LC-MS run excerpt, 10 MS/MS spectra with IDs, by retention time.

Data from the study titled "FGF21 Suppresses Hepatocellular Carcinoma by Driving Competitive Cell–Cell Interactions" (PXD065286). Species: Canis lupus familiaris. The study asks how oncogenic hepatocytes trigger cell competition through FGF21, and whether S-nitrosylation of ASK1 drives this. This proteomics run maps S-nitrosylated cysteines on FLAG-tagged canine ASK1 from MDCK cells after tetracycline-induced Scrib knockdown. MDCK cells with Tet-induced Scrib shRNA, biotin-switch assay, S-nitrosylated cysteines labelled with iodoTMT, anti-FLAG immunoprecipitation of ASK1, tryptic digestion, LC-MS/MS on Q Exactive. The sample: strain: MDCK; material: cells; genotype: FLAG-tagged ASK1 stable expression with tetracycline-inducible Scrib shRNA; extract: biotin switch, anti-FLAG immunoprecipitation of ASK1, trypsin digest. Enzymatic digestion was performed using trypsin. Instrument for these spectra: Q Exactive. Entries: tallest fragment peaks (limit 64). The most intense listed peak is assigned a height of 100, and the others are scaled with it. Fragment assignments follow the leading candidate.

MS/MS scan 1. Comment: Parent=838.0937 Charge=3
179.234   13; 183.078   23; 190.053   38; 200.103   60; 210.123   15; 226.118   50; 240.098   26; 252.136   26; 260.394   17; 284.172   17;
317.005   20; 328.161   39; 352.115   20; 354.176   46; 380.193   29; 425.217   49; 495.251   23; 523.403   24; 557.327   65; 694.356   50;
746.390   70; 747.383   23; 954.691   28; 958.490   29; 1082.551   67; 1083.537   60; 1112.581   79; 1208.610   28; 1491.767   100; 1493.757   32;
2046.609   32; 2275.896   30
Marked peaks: y(2) = 284.17, y(10) = 1112.58, y(14) = 1491.77, y(14)^2+ = 746.39, y(18)^2+ = 958.49, b(2) = 200.10, b(3) = 328.16, b(4) = 425.22, b(7) = 694.36, b(2)-NH3 = 183.08, int(QP) = 226.12, int(PPG) = 252.14, int(QQP) = 354.18, int(PPGQ) = 380.19
Peptide call: AQQPTAPQQAPPGQPQQGTFVAHK (prob. 0.90)
PTMs: none; Bonds covered: 8 of 23

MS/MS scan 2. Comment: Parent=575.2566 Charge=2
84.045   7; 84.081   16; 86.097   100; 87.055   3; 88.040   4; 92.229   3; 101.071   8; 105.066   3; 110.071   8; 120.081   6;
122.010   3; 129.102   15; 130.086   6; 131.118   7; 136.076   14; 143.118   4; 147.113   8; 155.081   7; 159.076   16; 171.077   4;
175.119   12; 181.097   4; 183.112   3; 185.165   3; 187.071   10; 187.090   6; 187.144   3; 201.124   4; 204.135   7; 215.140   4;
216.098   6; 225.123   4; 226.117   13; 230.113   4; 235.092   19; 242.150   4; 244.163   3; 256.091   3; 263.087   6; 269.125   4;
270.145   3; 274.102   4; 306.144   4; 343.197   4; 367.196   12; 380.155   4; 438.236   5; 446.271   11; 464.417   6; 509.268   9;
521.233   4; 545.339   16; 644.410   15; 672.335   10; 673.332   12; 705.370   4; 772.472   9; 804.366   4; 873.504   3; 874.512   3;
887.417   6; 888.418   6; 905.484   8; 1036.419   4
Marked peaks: y(1) = 147.11, y(2) = 204.14, y(3) = 367.20, y(4) = 438.24, y(5) = 509.27, y(6) = 672.34, y(8) = 887.42, y(9) = 1036.42, b(2) = 263.09, y(1)-H2O = 129.10, y(1)-NH3 = 130.09, a(2) = 235.09, int(YAA) = 306.14, Q-NH3 immonium = 84.05, K-NH3 immonium = 84.08, L/I immonium = 86.10, Q immonium = 101.07, Y immonium = 136.08, y(8) M+1 = 888.42
Peptide call: IC[+45.9877]SQYAAYGK (prob. 0.90)

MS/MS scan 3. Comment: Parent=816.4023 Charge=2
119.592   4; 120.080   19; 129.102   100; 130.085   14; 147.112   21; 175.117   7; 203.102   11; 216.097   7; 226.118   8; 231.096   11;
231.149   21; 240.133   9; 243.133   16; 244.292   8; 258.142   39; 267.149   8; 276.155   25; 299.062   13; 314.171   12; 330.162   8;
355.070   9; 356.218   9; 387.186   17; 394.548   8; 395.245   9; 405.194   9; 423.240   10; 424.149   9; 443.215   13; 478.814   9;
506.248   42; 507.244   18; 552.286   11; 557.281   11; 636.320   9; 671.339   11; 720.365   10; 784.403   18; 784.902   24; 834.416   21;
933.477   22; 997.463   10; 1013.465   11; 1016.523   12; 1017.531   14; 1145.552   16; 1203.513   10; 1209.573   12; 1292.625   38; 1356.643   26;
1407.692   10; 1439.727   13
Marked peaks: y(1) = 147.11, y(2) = 276.16, y(3) = 405.19, y(4) = 506.25, y(6) = 720.37, y(7) = 834.42, y(8) = 933.48, y(10) = 1209.57, b(3) = 423.24, b(4) = 552.29, b(8) = 1013.47, b(8)^2+ = 507.24, b(11) = 1356.64, y(1)-H2O = 129.10, y(1)-NH3 = 130.09, y(2)-H2O = 258.14, y(3)-H2O = 387.19, y(9)-CH4SO = 1016.52, y(11)-CH4SO = 1292.63, a(3) = 395.25, precursor-CH4SO^2+ = 784.40, int(TE-CO) = 203.10, int(NT) = 216.10, int(TE) = 231.10, int(FEM[Oxidation]) = 424.15, F immonium = 120.08, precursor-CH4SO^2+ M+1 = 784.90, y(9)-CH4SO M+1 = 1017.53
Peptide call: KFFEM[Oxidation]VNTITEEK (prob. 0.99)
PTMs: oxidation on M5; Bonds covered: 10 of 12; From protein: mitogen-activated protein kinase kinase kinase (MAP3K5, A0A8C0M897)

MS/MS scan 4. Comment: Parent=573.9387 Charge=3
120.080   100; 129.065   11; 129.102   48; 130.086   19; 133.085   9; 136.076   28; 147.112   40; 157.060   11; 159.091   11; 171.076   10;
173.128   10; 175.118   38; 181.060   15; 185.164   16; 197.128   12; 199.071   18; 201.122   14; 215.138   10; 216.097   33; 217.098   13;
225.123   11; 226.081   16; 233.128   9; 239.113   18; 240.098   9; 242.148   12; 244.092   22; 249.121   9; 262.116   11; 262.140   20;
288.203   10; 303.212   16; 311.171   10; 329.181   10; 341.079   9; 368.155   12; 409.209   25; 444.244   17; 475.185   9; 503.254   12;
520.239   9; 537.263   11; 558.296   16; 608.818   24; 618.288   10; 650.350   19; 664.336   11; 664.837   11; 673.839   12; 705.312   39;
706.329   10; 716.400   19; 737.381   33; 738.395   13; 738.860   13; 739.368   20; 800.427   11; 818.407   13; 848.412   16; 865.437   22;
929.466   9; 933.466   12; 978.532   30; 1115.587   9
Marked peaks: y(1) = 147.11, y(2) = 262.14, y(3) = 409.21, y(4) = 537.26, y(5) = 650.35, y(6) = 737.38, y(7) = 865.44, y(8) = 978.53, y(9) = 1115.59, y(9)^2+ = 558.30, y(10)^2+ = 608.82, y(12)^2+ = 738.86, b(2) = 244.09, y(1)-H2O = 129.10, y(1)-NH3 = 130.09, y(4)-NH3 = 520.24, y(7)-NH3 = 848.41, y(11)-H2O^2+ = 664.34, b(2)-H2O = 226.08, a(2) = 216.10, int(SL-CO) = 173.13, int(SL) = 201.12, int(TH) = 239.11, int(LQ) = 242.15, int(LQS-H2O) = 311.17, int(LQS) = 329.18, int(ETH) = 368.16, F immonium = 120.08, y(11)-H2O^2+ M+1 = 664.84, y(12)^2+ M+1 = 739.37
Peptide call: NEMETHLQSLQFDK (prob. 0.99)
PTMs: none; Bonds covered: 11 of 13; From protein: Golgin A3 (GOLGA3, A0A8C0PBI3)

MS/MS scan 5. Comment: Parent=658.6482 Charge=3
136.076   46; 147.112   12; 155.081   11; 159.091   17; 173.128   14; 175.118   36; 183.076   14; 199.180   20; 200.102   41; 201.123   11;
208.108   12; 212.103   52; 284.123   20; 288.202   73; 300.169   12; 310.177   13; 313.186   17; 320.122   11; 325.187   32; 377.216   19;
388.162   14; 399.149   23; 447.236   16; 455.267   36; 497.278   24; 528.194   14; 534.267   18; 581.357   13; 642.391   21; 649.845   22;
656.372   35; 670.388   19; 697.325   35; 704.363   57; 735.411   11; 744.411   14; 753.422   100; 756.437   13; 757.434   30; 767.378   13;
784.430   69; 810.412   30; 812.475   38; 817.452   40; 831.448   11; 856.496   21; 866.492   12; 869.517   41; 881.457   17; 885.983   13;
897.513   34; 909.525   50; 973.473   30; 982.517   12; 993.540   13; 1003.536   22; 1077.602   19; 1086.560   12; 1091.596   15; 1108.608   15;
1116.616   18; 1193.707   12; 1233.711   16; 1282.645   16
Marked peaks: y(1) = 147.11, y(2) = 310.18, y(3) = 447.24, y(4) = 534.27, y(5) = 697.33, y(6) = 810.41, y(7) = 973.47, y(8) = 1086.56, Y immonium = 136.08
Peptide call: TKPADDEMLYIYSHYK (prob. 0.90)
PTMs: none; Bonds covered: 8 of 15

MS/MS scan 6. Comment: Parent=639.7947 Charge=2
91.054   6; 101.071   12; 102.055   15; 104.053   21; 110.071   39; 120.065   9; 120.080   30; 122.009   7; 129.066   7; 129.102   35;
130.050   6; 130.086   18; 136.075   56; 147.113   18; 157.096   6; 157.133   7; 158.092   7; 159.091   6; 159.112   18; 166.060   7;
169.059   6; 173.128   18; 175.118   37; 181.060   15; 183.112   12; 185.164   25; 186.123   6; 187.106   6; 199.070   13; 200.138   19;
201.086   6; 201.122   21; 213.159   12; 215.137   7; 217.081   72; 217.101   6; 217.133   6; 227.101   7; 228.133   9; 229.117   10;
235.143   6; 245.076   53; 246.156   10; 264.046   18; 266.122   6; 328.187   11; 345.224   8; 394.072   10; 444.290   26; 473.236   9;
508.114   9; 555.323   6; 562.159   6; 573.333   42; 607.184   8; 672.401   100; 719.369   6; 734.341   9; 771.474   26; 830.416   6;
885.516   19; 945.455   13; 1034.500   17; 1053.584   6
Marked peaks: y(1) = 175.12, y(2) = 246.16, y(3) = 345.22, y(4) = 444.29, y(5) = 573.33, y(6) = 672.40, y(7) = 771.47, y(8) = 885.52, y(9) = 1034.50, b(2) = 245.08, b(3) = 394.07, b(4) = 508.11, b(5) = 607.18, y(1)-NH3 = 158.09, y(5)-H2O = 555.32, y(6)-NH3^2+ = 328.19, a(2) = 217.08, int(VE-CO) = 201.12, int(VE) = 229.12, int(C[+45.9877]N) = 264.05, E immonium = 102.06
Peptide call: DEC[+45.9877]NVVEVVAR (prob. 0.90)

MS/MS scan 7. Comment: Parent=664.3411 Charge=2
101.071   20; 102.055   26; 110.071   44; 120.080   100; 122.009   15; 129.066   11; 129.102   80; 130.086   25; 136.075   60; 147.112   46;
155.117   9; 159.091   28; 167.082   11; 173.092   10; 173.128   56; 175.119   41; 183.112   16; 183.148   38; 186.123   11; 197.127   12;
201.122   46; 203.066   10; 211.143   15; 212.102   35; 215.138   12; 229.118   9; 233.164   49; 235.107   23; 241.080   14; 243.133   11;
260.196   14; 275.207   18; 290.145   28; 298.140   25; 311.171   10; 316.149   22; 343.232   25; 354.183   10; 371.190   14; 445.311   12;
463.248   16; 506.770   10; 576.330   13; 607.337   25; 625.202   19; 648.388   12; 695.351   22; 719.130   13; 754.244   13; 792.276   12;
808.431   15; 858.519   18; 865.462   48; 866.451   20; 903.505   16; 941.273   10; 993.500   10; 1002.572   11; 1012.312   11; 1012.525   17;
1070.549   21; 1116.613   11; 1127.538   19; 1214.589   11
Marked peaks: y(1) = 147.11, y(2) = 275.21, y(4) = 445.31, y(6) = 695.35, y(7) = 808.43, y(8) = 865.46, y(9) = 1012.53, y(9)^2+ = 506.77, y(10) = 1127.54, y(11) = 1214.59, b(2) = 201.12, b(3) = 316.15, y(1)-H2O = 129.10, y(1)-NH3 = 130.09, b(2)-H2O = 183.11, b(3)-H2O = 298.14, a(2) = 173.13, F immonium = 120.08
Peptide call: LSDFGLC[+45.9877]TGLKK (prob. 0.90)

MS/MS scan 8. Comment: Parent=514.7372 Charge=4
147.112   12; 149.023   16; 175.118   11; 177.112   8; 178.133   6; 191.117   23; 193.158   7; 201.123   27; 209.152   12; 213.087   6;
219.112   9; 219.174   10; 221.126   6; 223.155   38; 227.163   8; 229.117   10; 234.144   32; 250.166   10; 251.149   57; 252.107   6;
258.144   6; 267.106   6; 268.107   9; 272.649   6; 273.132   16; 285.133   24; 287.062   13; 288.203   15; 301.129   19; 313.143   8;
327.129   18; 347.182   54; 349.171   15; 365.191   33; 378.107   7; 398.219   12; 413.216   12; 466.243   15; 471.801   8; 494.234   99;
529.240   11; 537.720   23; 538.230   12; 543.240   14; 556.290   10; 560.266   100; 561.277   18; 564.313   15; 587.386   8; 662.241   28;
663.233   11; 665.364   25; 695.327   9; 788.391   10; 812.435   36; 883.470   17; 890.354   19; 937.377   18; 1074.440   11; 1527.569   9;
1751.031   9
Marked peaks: y(1) = 147.11, y(2) = 234.14, y(3) = 349.17, y(5) = 560.27, y(8) = 937.38, y(9) = 1074.44, y(9)^2+ = 537.72, b(2) = 251.15, b(3) = 365.19, b(4) = 494.23, y(5)-NH3 = 543.24, b(3)-H2O = 347.18, a(2) = 223.16, a(4) = 466.24, int(ID-CO) = 201.12, int(DP) = 213.09, int(ID) = 229.12, int(FH) = 285.13, int(HC[+45.9877]) = 287.06, int(DPN) = 327.13, int(LFH) = 398.22
Peptide call: HLNEIDLFHC[+45.9877]IDPNDSK (prob. 0.90)

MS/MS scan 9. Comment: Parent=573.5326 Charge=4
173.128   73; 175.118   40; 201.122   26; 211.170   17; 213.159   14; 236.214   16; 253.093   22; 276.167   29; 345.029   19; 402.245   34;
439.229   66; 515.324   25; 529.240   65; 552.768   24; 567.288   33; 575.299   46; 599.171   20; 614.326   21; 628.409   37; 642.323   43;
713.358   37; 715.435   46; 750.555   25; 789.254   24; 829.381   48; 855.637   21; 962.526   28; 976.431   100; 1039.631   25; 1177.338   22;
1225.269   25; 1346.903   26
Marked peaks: y(1) = 175.12, y(2) = 276.17, y(3) = 439.23, y(4) = 567.29, y(7) = 976.43, y(8)^2+ = 552.77, b(4) = 529.24, b(5) = 642.32, b(6) = 713.36, a(5) = 614.33, int(HD) = 253.09
Peptide call: LYHDIAQQAFKFC[+45.9877]LQYTR (prob. 0.90)
From protein: Eukaryotic translation initiation factor 3 subunit A (EIF3A, A0A8C0Z702)

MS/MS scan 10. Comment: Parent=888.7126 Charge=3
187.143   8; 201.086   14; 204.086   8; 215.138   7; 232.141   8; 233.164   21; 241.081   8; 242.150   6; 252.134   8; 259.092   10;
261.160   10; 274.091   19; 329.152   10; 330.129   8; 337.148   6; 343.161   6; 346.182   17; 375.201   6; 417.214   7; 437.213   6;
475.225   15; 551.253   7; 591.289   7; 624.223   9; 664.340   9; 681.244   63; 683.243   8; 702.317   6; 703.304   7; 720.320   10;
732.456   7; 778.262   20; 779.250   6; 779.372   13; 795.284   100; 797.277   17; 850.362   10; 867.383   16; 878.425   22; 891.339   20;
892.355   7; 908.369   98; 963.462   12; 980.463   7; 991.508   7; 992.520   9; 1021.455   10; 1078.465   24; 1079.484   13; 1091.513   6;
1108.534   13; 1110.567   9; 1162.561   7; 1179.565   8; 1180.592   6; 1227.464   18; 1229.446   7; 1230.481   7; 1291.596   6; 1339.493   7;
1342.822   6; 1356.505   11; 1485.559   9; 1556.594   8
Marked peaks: y(2) = 232.14, y(3) = 346.18, y(4) = 475.23, y(5) = 624.22, y(6) = 681.24, y(7) = 795.28, y(8) = 908.37, y(9) = 1021.46, y(10) = 1078.47, y(11) = 1227.46, y(12) = 1356.51, y(13) = 1485.56, y(14) = 1556.59, b(2) = 261.16, b(3) = 375.20, b(7) = 867.38, b(8) = 980.46, b(9) = 1108.53, b(10) = 1179.57, y(3)-NH3 = 329.15, y(7)-NH3 = 778.26, y(8)-NH3 = 891.34, y(12)-NH3 = 1339.49, b(5)-H2O = 591.29, b(7)-NH3 = 850.36, b(9)-NH3 = 1091.51, b(11)-NH3 = 1291.60, a(2) = 233.16, int(AE) = 201.09, int(EE-H2O) = 241.08, int(LQ) = 242.15, int(EE) = 259.09, int(AEE) = 330.13
Peptide call: FLNSFEELQAEEC[+45.9877]GILNGC[+45.9877]ENGR (prob. 0.90)